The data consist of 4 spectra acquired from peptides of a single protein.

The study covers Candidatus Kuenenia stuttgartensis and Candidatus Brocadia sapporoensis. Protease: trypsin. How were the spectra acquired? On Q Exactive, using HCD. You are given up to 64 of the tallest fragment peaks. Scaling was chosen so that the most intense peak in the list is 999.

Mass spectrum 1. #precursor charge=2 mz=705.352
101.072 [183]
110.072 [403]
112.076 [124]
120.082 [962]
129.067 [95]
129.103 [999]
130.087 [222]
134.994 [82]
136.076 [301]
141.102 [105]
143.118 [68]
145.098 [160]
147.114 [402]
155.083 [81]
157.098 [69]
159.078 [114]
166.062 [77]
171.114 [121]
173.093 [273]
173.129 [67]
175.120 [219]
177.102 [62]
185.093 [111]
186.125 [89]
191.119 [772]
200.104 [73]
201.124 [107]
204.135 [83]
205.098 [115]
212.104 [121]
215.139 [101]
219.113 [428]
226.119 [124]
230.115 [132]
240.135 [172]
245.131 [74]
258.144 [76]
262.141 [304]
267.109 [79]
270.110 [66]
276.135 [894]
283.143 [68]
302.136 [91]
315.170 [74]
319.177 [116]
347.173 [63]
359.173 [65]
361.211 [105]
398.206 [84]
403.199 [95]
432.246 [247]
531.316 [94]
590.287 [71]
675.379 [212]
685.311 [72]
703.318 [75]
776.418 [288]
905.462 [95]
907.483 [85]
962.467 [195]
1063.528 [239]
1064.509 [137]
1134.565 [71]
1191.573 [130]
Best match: AFGATGETGSVAVDK
P(correct): 0.99
Runners-up: n/a
Ions assigned: 129.103 [y1-H2O], 120.082 [Imm-F], 276.135 [b3], 191.119 [a2], 219.113 [b2], 147.114 [y1], 262.141 [y2], 776.418 [y8], 173.093 [internal-AT], 432.246 [y4], 1063.528 [y11], 130.087 [y1-NH3], 675.379 [y7], 101.072 [internal-GA-CO], 240.135 [internal-SVA-H2O], 145.098 [internal-AT-CO], 230.115 [internal-GAT], 212.104 [internal-GAT-H2O], 171.114 [internal-VA], 319.177 [a4], 205.098 [internal-FG], 159.078 [internal-TG], 361.211 [y3], 905.462 [y9], 129.067 [internal-GA], 531.316 [y5], 155.083 [internal-AT-H2O], 258.144 [internal-SVA], 315.170 [internal-GSVA], 1134.565 [y12], 143.118 [internal-VA-CO], 347.173 [b4], 177.102 [internal-FG-CO]

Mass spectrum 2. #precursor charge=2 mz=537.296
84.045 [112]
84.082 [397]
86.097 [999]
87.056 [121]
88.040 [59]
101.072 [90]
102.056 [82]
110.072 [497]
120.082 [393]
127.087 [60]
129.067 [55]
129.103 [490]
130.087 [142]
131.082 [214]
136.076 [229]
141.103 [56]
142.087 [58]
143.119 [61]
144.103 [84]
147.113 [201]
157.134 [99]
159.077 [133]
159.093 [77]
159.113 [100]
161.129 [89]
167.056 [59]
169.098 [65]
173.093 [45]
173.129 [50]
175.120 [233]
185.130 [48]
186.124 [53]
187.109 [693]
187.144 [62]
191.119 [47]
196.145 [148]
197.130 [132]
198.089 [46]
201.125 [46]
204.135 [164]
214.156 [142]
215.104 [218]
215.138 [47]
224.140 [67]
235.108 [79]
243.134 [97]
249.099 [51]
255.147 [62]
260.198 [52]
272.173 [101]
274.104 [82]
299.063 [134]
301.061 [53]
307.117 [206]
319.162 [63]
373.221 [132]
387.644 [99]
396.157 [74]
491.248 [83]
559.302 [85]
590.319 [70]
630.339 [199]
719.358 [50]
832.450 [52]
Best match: QILEVTADGK
P(correct): 0.99
Runners-up: n/a
Ions assigned: 86.097 [Imm-L/I], 187.109 [y2-NH3], 129.103 [y1-H2O], 84.082 [Imm-K-NH3], 147.113 [y1], 204.135 [y2], 130.087 [y1-NH3], 214.156 [a2], 84.045 [Imm-E-H2O], 101.072 [a1], 491.248 [y5], 102.056 [Imm-E], 590.319 [y6], 224.140 [b2-H2O], 319.162 [y3], 88.040 [Imm-D], 186.124 [y2-H2O], 832.450 [y8], 719.358 [y7]

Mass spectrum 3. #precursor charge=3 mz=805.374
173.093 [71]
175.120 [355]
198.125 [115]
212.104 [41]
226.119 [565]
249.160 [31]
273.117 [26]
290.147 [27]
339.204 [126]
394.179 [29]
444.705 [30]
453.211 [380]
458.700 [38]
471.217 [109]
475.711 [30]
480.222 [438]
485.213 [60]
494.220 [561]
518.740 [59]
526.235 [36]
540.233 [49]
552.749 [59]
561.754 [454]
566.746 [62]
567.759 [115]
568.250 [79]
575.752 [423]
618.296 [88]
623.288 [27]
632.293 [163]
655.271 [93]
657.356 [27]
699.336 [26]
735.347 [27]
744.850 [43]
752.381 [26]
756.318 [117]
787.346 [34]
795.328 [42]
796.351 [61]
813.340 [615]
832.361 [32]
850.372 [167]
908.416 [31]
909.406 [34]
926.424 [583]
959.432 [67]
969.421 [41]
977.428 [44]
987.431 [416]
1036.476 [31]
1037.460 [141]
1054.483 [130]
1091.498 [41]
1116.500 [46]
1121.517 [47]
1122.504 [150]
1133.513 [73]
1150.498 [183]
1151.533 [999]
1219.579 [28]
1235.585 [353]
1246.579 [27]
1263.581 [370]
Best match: ATGSFDRDHYLPQLGTSDYDR
P(correct): 0.99
Runners-up: n/a
Ions assigned: 1151.533 [y10], 813.340 [y7], 926.424 [y8], 226.119 [internal-PQ], 494.220 [b9++], 575.752 [b10++], 987.431 [b9], 453.211 [y3], 1263.581 [b11], 175.120 [y1], 1235.585 [a11], 1150.498 [b10], 850.372 [b8], 632.293 [b11++], 1122.504 [a10], 1037.460 [y9-NH3], 1054.483 [y9], 339.204 [internal-LPQ], 756.318 [y6], 198.125 [internal-PQ-CO], 567.759 [y10-NH3++], 655.271 [y5], 173.093 [b2], 959.432 [a9], 566.746 [b10-H2O++], 485.213 [b9-H2O++], 518.740 [y9-H2O++], 1121.517 [y19++], 744.850 [b13++], 795.328 [y7-H2O], 969.421 [b9-H2O], 212.104 [b3-H2O], 909.406 [y8-NH3], 832.361 [b8-H2O], 1036.476 [y9-H2O], 908.416 [y8-H2O], 623.288 [b11-H2O++], 735.347 [b7], 290.147 [y2], 273.117 [y2-NH3]

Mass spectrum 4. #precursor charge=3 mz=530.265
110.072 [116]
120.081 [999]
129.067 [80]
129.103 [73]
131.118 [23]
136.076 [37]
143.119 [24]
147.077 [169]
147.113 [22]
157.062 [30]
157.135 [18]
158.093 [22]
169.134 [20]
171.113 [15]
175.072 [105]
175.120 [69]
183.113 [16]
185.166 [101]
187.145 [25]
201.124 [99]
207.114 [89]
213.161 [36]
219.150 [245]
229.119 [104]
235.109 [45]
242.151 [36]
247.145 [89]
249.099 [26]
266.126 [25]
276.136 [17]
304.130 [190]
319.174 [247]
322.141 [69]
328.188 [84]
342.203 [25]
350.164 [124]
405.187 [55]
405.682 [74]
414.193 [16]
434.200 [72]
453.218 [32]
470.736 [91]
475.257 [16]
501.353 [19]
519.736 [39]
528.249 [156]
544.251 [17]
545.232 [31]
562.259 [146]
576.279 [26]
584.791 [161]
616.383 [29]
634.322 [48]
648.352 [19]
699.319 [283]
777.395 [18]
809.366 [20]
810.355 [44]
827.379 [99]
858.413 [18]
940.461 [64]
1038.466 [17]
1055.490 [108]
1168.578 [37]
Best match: SSFVIDLQHQDGSR
P(correct): 0.99
Runners-up: n/a
Ions assigned: 120.081 [Imm-F], 699.319 [y6], 319.174 [y3], 219.150 [internal-FV-CO], 304.130 [b3-H2O], 147.077 [a2], 584.791 [y10++], 528.249 [y9++], 562.259 [y5], 350.164 [y6++], 110.072 [Imm-H], 1055.490 [y9], 175.072 [b2], 229.119 [internal-ID], 185.166 [internal-VI-CO], 201.124 [internal-ID-CO], 827.379 [y7], 470.736 [y8++], 247.145 [internal-FV], 207.114 [internal-SF-CO], 328.188 [internal-VID], 405.682 [y7-NH3++], 434.200 [y4], 175.120 [y1], 322.141 [b3], 940.461 [y8], 405.187 [y7-H2O++], 634.322 [y11++], 235.109 [internal-SF], 810.355 [y7-NH3], 519.736 [y9-NH3++], 1168.578 [y10], 242.151 [internal-LQ], 213.161 [internal-VI], 545.232 [y5-NH3], 157.062 [b2-H2O], 576.279 [y10-NH3++], 342.203 [internal-IDL], 266.126 [internal-QH], 158.093 [y1-NH3], 809.366 [y7-H2O], 1038.466 [y9-NH3], 544.251 [y5-H2O], 475.257 [internal-FVID], 414.193 [y7++]

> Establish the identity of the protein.
S-layer protein (KsCSTR_09970, A0A6G7GLF5, Kuenenia stuttgartiensis).